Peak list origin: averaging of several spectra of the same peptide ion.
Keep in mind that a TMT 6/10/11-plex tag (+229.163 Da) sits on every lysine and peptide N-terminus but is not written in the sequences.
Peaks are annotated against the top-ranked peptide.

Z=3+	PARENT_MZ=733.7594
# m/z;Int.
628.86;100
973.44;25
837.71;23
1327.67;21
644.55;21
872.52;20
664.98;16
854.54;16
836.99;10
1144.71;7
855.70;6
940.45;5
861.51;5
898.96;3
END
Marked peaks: 872.52 y6, 973.44 b7, 628.86 b10 2+, 1327.67 b11, 854.54 y6-H2O, 855.70 y6-H2O M+1
Sequence: TGEDVEILGLAQTGPLK
Estimated confidence: about even, 60%
Not ruled out: another sequence or form (about even, 40%)

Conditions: Sample: Zea mays. Ions fragmented via CID. Fragment masses are of low resolution, good to about 0.5 m/z.